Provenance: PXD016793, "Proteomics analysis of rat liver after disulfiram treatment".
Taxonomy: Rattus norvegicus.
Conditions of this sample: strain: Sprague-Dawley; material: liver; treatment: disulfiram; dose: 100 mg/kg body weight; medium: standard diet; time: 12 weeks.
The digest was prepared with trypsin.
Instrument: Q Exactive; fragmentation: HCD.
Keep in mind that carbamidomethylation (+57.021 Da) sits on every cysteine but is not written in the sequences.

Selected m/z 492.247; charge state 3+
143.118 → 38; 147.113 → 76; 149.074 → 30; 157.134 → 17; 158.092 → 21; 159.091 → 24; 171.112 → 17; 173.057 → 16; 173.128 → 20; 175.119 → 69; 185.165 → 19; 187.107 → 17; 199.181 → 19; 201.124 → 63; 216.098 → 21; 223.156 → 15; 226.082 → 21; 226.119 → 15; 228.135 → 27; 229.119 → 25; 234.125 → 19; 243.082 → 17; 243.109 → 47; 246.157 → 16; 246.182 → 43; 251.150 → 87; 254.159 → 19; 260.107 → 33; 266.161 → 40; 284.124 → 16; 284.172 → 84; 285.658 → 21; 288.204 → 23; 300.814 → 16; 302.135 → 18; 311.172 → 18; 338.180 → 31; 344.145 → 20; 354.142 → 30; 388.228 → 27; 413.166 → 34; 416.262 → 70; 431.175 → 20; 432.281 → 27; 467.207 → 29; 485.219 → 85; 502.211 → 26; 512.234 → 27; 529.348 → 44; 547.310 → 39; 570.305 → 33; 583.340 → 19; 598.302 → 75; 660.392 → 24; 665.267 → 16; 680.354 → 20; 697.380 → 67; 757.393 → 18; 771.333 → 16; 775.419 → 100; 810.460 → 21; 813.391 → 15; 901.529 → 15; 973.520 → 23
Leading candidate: MQNQYLNWLHK 99%
Elemental formula: C67H99N19O17S
Theoretical neutral mass: 1473.7187 Da
Explained intensity: 23%
Bond coverage: 7 of 10
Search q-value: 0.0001
Source protein: Arylacetamide deacetylase (Aadac, Q9QZH8)
Stretches of unproven order: M1-Q2, N3-Q4, W8-L9
Identified fragments:
143.118 → 38 = ?; 147.113 → 76 = y1; 149.074 → 30 = ?; 157.134 → 17 = ?; 158.092 → 21 = ?; 159.091 → 24 = immonium W; 171.112 → 17 = ?; 173.057 → 16 = ?; 173.128 → 20 = ?; 175.119 → 69 = ?; 185.165 → 19 = ?; 187.107 → 17 = ?; 199.181 → 19 = ?; 201.124 → 63 = ?; 216.098 → 21 = ?; 223.156 → 15 = ?; 226.082 → 21 = ?; 226.119 → 15 = ?; 228.135 → 27 = ?; 229.119 → 25 = ?; 234.125 → 19 = ?; 243.082 → 17 = b2-NH3; 243.109 → 47 = ?; 246.157 → 16 = ?; 246.182 → 43 = ?; 251.150 → 87 = ?; 254.159 → 19 = ?; 260.107 → 33 = b2; 266.161 → 40 = y2-H2O; 284.124 → 16 = ?; 284.172 → 84 = y2; 285.658 → 21 = ?; 288.204 → 23 = ?; 300.814 → 16 = ?; 302.135 → 18 = ?; 311.172 → 18 = ?; 338.180 → 31 = ?; 344.145 → 20 = ?; 354.142 → 30 = ?; 388.228 → 27 = ?; 413.166 → 34 = ?; 416.262 → 70 = ?; 431.175 → 20 = ?; 432.281 → 27 = ?; 467.207 → 29 = ?; 485.219 → 85 = ?; 502.211 → 26 = b4; 512.234 → 27 = ?; 529.348 → 44 = ?; 547.310 → 39 = ?; 570.305 → 33 = ?; 583.340 → 19 = y4; 598.302 → 75 = ?; 660.392 → 24 = ?; 665.267 → 16 = b5; 680.354 → 20 = y5-NH3; 697.380 → 67 = y5; 757.393 → 18 = ?; 771.333 → 16 = ?; 775.419 → 100 = ?; 810.460 → 21 = y6; 813.391 → 15 = ?; 901.529 → 15 = ?; 973.520 → 23 = y7
Probable co-eluting peptide: LHSM(ox)IVDLDSVVK [z=3] - 246.182 y2, 251.150 b2, 338.180 b3, 432.281 y4, 485.219 b4, 547.310 y5, 598.302 b5, 660.392 y6, 775.419 y7